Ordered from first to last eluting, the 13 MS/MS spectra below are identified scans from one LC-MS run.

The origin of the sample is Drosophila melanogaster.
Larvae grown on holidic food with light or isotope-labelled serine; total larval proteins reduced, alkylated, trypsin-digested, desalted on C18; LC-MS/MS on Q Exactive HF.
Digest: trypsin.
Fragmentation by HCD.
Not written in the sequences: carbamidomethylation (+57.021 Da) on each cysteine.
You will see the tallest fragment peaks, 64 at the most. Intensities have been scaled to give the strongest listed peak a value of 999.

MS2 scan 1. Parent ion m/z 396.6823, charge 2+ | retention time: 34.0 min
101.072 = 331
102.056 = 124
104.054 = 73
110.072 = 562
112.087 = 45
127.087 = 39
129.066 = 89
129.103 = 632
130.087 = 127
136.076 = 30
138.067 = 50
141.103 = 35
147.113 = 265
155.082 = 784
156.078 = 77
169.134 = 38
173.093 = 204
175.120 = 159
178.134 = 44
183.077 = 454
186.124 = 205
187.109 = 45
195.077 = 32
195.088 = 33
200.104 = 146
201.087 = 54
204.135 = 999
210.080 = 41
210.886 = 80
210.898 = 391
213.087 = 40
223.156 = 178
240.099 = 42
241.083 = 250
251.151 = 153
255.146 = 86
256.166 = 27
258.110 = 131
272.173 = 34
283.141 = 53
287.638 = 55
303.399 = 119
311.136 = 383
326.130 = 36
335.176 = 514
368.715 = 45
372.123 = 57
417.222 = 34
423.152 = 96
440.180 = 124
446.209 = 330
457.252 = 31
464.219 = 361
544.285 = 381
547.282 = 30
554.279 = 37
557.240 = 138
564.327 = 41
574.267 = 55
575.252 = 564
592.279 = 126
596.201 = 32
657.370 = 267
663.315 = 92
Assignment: EAQEMGK - secure
Calculated monoisotopic mass: 791.3484 Da
Explained peaks:
101.07 imm(Q)
102.06 a1
104.05 imm(M)
129.10 y1-H2O
130.09 y1-NH3
147.11 y1
173.09 a2
183.08 b2-H2O
186.12 y2-H2O
187.11 y2-NH3
200.10 AQ internal
201.09 b2
204.14 y2
240.10 QE-H2O internal
258.11 QE internal
287.64 y5-H2O++
311.14 b3-H2O
335.18 y3
440.18 b4-H2O
446.21 y4-H2O
464.22 y4
574.27 y5-H2O
575.25 y5-NH3
592.28 y5
663.32 y6

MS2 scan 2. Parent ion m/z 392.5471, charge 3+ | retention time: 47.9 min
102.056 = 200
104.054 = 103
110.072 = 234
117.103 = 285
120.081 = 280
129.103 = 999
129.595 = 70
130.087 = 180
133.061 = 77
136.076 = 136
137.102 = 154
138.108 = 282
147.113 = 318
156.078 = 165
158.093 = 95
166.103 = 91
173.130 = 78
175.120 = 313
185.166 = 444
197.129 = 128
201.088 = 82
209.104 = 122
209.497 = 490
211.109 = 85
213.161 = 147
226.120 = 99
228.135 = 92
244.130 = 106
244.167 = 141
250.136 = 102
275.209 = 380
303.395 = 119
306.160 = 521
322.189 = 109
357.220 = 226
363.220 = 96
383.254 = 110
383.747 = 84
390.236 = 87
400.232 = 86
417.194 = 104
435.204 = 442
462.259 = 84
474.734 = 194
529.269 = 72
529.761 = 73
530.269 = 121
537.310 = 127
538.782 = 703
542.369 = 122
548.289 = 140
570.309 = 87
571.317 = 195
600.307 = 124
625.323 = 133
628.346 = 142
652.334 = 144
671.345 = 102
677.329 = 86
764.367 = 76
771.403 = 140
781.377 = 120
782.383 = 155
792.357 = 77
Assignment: VKRDEIEMR - secure
Calculated monoisotopic mass: 1174.6128 Da | Protein: NADH dehydrogenase [ubiquinone] 1 alpha subcomplex subunit 13 (ND-B16.6, Q9W402)
Explained peaks:
102.06 imm(E)
104.05 imm(M)
158.09 y1-NH3
175.12 y1
306.16 y2
400.23 KRD internal
417.19 y3-H2O
435.20 y3
474.73 y7++
538.78 y8++
548.29 y4
628.35 b5
677.33 y5
792.36 y6

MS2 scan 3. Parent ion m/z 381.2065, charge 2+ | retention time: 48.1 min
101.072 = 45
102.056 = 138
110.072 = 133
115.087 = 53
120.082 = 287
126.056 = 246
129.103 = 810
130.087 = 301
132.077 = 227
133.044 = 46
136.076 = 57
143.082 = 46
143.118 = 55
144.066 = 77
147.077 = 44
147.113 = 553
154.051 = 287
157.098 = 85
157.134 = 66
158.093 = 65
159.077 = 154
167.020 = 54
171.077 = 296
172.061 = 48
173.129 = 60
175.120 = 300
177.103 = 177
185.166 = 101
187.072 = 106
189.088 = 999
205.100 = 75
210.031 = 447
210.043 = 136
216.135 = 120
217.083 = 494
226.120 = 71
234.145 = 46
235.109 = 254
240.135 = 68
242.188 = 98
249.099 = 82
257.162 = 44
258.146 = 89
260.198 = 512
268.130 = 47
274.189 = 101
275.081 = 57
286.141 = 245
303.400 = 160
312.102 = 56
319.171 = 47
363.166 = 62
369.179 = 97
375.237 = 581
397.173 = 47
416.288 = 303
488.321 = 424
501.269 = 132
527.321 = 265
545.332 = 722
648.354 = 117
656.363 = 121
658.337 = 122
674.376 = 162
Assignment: SEEGVLK - secure
Calculated monoisotopic mass: 760.3967 Da
Explained peaks:
102.06 imm(E)
129.10 y1-H2O
130.09 y1-NH3
147.11 y1
189.09 a2
217.08 b2
242.19 y2-H2O
260.20 y2
268.13 EGV-H2O internal
286.14 EGV internal
416.29 y4
527.32 y5-H2O
545.33 y5
656.36 y6-H2O
674.38 y6

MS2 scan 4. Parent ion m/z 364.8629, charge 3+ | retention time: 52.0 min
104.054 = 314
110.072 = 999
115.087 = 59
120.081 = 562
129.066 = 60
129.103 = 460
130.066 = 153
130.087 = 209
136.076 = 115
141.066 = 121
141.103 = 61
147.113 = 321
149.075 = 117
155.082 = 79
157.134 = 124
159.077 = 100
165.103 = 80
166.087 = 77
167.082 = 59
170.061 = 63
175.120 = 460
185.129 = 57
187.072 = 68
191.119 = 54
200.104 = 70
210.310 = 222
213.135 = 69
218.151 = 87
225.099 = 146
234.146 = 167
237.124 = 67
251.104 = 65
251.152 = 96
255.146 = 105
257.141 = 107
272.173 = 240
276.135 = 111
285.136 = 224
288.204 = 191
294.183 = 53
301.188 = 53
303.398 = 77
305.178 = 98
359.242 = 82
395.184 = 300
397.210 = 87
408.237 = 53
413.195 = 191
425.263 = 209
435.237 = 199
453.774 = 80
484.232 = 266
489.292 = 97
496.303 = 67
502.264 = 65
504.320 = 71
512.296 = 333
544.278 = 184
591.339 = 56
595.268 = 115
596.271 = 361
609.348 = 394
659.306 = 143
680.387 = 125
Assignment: HFQAPSHIR - secure
Calculated monoisotopic mass: 1091.5625 Da | Protein: GEO07453p1 (RpL26, Q9VVU2)
Explained peaks:
110.07 imm(H)
120.08 imm(F)
175.12 y1
200.10 QA internal
213.14 y3++
225.10 SH internal
251.15 HI internal
257.14 a2
276.14 FQ internal
285.14 b2
288.20 y2
305.18 y5++
395.18 b3-H2O
408.24 y3-NH3
413.20 b3
425.26 y3
435.24 PSHI internal
484.23 b4
512.30 y4
591.34 y5-H2O
609.35 y5
680.39 y6

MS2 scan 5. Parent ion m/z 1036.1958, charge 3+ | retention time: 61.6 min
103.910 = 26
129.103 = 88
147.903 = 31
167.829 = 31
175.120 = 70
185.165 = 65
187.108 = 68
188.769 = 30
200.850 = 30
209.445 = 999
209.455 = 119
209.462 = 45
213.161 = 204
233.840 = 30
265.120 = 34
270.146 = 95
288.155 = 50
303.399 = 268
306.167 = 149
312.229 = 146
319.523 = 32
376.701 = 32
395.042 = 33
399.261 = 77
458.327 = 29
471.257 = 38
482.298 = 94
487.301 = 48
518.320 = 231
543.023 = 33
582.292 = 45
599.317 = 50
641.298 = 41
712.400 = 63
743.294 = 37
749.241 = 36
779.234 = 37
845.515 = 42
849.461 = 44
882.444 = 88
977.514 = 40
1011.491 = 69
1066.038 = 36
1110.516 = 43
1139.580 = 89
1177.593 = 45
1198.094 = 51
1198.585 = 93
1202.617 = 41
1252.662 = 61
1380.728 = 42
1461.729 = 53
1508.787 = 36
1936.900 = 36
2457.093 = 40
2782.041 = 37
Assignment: LKNDQIHQAEFHHQQIKEHEEAIQR - secure
Calculated monoisotopic mass: 3105.5493 Da | Protein: ATP synthase F1 subunit epsilon (BcDNA:RE33866, Q0E8X8)
Explained peaks:
175.12 y1
471.26 b4
487.30 y4
582.29 b5-NH3
599.32 b5
712.40 b6
849.46 b7
882.44 y7
977.51 b8
1011.49 y8
1139.58 y9
1177.59 b10
1198.09 y19++
1198.59 y19++ iso1
1252.66 y10
1380.73 y11
1461.73 b12
1508.79 y12

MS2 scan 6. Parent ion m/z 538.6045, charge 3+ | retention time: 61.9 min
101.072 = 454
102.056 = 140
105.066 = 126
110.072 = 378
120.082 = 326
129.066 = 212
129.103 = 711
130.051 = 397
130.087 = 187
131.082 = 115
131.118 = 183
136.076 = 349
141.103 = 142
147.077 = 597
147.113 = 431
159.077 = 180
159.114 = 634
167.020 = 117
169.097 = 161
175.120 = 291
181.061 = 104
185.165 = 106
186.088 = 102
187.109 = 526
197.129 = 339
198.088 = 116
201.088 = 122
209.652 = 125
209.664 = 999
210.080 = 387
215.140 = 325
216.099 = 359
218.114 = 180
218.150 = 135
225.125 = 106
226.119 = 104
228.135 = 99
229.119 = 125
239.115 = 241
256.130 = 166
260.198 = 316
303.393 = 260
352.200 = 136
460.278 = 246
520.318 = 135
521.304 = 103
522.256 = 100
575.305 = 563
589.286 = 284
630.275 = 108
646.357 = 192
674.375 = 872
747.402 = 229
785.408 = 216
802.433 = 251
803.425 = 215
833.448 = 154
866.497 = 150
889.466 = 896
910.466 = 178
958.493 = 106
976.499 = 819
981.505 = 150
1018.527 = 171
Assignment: TGQAAGFAYTDANKAK - probable
Calculated monoisotopic mass: 1612.7845 Da | Protein: Cytochrome c-2 (Cyt-c-p, P84029)
Explained peaks:
101.07 imm(Q)
120.08 imm(F)
129.10 y1-H2O
130.09 y1-NH3
131.08 a2
136.08 imm(Y)
147.11 y1
159.08 b2
218.15 y2
646.36 y6
747.40 y7
910.47 y8
981.51 y9
Probable co-eluting peptide: VSSQVDAEIK/2 at m/z 538.29, with b2 187.11, y2 260.20, y4 460.28, y5 575.31, y6 674.38, y7 802.43, y8 889.47, y9 976.50

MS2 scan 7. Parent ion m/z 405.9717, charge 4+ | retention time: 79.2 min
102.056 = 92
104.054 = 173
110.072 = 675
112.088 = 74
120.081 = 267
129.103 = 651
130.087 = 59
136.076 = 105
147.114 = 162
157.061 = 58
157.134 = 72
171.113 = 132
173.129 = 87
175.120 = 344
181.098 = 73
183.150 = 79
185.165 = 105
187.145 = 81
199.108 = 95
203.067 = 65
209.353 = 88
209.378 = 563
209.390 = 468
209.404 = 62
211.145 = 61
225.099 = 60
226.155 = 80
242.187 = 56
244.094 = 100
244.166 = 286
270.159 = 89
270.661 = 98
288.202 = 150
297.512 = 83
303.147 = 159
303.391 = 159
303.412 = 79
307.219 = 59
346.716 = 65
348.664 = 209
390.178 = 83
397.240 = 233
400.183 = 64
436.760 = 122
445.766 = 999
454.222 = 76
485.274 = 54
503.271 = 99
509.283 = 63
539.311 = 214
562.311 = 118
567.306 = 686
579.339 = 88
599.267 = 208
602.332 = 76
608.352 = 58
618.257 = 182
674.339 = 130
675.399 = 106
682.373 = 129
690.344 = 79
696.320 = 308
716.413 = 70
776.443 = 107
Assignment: IKNEMDPTLTFRR - secure
Calculated monoisotopic mass: 1619.8454 Da
Explained peaks:
102.06 imm(E)
104.05 imm(M)
112.09 imm(R-NH3)
120.08 imm(F)
175.12 y1
242.19 b2
297.51 y7+++
346.72 y5++
397.24 y6++
436.76 y7-H2O++
445.77 y7++
485.27 b4
562.31 y4-NH3
579.34 y4
675.40 y5-NH3
690.34 y11++
716.41 PTLTFR internal
776.44 y6-NH3

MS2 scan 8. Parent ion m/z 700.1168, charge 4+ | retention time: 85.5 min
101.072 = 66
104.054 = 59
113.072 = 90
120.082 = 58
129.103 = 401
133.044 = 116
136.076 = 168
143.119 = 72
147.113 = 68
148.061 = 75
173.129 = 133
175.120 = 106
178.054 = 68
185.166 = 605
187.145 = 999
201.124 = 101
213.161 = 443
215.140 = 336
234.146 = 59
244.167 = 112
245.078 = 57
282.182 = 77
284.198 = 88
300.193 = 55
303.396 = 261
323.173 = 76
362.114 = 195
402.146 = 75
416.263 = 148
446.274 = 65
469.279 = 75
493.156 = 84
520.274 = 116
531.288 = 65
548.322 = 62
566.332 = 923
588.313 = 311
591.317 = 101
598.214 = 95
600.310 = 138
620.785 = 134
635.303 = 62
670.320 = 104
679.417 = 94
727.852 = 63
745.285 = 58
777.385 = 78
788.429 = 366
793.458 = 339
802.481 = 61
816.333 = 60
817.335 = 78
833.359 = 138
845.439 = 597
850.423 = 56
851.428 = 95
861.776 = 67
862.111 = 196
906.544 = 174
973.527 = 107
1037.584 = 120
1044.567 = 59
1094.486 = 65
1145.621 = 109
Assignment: TIMAAHRGEVVCEVVTAKPLDASQSK - probable
Calculated monoisotopic mass: 2796.4262 Da
Explained peaks:
101.07 imm(Q)
104.05 imm(M)
129.10 y1-H2O
133.04 imm(C(cam))
147.11 y1
187.15 a2
215.14 b2
234.15 y2
282.18 VVT-H2O internal
300.19 VVT internal
520.27 y5
635.30 y6
727.85 b13++
777.39 b14++
845.44 y8
861.78 y24+++
862.11 y24+++ iso1
973.53 y9
1044.57 y10
1145.62 y11

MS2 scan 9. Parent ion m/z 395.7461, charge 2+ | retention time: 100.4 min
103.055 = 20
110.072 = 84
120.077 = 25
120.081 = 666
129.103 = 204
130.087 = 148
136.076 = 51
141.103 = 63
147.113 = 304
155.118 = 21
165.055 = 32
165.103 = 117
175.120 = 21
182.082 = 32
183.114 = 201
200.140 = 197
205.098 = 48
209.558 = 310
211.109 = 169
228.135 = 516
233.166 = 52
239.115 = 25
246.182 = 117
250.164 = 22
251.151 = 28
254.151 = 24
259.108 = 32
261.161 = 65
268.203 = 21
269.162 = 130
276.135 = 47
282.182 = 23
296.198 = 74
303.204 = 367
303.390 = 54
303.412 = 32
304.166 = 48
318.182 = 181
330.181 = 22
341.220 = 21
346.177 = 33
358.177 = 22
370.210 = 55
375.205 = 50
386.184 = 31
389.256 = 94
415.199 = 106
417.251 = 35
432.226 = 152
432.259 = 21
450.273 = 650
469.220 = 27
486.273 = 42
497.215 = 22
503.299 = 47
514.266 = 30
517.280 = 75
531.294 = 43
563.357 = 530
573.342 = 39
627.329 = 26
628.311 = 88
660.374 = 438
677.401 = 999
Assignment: INIFGVK - secure
Calculated monoisotopic mass: 789.4749 Da
Explained peaks:
120.08 imm(F)
129.10 y1-H2O
130.09 y1-NH3
147.11 y1
200.14 a2
205.10 FG internal
211.11 b2-NH3
228.14 b2
233.17 IF-CO internal
246.18 y2
261.16 IF internal
282.18 y5++
303.20 y3
304.17 FGV internal
318.18 IFG internal
341.22 b3
375.21 NIF internal
417.25 IFGV internal
432.23 NIFG internal
432.26 y4-H2O
450.27 y4
563.36 y5
660.37 y6-NH3
677.40 y6

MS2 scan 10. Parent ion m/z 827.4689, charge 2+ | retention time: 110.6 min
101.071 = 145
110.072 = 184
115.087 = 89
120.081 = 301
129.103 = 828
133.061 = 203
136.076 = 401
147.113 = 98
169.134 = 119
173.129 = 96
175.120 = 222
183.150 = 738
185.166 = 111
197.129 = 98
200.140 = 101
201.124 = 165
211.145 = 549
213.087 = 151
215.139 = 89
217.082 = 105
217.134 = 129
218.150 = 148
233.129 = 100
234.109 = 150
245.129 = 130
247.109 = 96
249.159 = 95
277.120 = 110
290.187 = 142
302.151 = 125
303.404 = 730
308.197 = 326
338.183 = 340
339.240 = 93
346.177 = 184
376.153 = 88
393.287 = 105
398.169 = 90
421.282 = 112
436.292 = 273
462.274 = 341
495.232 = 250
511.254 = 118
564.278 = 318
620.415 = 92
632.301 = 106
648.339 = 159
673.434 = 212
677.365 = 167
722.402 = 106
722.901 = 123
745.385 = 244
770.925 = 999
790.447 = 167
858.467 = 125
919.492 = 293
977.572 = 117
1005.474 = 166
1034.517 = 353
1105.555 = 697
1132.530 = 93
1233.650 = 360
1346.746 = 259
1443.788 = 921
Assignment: LPPLKADELLPEYR - secure
Calculated monoisotopic mass: 1652.9138 Da | Protein: Small ribosomal subunit protein uS15m (bonsai, Q8WTC1)
Explained peaks:
136.08 imm(Y)
175.12 y1
183.15 a2
200.14 KA internal
211.15 b2
290.19 b3-H2O
308.20 b3
338.18 y2
339.24 PLK internal
393.29 a4
421.28 b4
436.29 PPLK internal
564.28 y4
620.42 b6
677.37 y5
722.40 y12++
722.90 y12++ iso1
770.93 y13++
790.45 y6
919.49 y7
977.57 b9
1034.52 y8
1105.56 y9
1233.65 y10
1346.75 y11
1443.79 y12

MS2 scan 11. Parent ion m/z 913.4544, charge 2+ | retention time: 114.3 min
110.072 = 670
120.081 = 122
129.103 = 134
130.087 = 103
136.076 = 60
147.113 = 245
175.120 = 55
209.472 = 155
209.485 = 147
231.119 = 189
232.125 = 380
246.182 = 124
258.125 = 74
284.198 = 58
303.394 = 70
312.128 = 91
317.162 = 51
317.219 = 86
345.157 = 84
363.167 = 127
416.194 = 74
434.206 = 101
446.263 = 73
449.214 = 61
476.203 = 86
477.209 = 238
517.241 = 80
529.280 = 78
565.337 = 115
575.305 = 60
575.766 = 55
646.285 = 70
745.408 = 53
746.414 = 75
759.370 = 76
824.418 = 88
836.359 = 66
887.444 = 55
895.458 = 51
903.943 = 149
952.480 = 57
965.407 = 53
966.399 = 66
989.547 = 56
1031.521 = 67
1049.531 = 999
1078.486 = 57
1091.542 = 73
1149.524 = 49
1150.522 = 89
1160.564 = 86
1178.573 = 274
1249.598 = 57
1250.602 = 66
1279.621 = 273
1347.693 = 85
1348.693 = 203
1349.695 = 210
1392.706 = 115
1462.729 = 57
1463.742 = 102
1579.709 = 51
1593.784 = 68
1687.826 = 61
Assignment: WAYNLSGFNQYGLHR - probable
Calculated monoisotopic mass: 1824.8696 Da | Protein: Cytochrome b-c1 complex subunit 7 (UQCR-14, Q9VXI6)
Explained peaks:
110.07 imm(H)
120.08 imm(F)
136.08 imm(Y)
175.12 y1
258.13 b2
887.44 y7
1091.54 y9
1160.56 y10-H2O
1178.57 y10

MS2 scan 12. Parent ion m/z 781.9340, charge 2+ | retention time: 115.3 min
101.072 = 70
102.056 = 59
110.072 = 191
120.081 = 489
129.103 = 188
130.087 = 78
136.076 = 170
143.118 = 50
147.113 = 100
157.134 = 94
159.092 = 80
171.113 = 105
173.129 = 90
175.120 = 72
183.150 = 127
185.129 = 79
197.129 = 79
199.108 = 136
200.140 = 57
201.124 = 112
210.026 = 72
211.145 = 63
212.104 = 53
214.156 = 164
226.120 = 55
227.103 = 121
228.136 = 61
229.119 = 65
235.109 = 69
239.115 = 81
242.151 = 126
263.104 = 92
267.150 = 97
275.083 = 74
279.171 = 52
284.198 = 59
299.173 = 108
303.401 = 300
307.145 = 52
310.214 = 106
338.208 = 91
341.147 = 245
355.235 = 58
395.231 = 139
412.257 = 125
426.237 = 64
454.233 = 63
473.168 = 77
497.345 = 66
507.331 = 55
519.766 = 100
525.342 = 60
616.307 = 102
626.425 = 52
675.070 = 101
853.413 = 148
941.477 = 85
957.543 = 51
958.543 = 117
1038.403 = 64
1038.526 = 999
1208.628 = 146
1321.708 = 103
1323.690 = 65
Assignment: QLLGLPPLDESQPR - secure
Calculated monoisotopic mass: 1561.8464 Da | Protein: Small ribosomal subunit protein uS2m (mRpS2, Q8MSS7)
Explained peaks:
101.07 a1
102.06 imm(E)
175.12 y1
214.16 a2
242.15 b2
284.20 LLG internal
338.21 b3-NH3
355.24 b3
395.23 b4-NH3
412.26 b4
497.35 a5
507.33 b5-H2O
519.77 y9++
525.34 b5
616.31 y5
941.48 y8
1038.53 y9
1208.63 y11
1321.71 y12

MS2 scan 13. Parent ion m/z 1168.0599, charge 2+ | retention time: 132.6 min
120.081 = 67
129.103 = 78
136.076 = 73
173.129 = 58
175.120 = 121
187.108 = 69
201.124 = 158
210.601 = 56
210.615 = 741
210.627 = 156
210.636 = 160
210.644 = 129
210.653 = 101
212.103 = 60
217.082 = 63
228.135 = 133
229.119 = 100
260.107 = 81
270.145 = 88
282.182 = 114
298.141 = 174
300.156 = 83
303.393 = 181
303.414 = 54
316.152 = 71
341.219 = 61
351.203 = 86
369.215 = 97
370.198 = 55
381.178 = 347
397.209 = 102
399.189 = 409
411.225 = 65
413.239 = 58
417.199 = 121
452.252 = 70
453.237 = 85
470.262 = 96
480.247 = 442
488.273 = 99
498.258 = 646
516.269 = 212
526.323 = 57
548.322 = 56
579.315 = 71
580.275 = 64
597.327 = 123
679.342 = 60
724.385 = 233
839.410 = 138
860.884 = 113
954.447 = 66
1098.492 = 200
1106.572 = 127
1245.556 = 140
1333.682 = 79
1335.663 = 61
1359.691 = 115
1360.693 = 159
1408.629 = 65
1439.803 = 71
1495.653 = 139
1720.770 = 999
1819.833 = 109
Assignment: ESVTVVPGASYFGSDDSFAMIR - secure
Calculated monoisotopic mass: 2334.0838 Da
Explained peaks:
120.08 imm(F)
136.08 imm(Y)
173.13 VT-CO internal
175.12 y1
187.11 SV internal
201.12 VT internal
217.08 b2
298.14 b3-H2O
316.15 b3
399.19 b4-H2O
417.20 b4
488.27 a5
498.26 b5-H2O
516.27 b5
597.33 b6-H2O
724.39 y6
839.41 y7
860.88 y16++
954.45 y8
1098.49 y10
1245.56 y11
1408.63 y12
1495.65 y13
1720.77 y16
1819.83 y17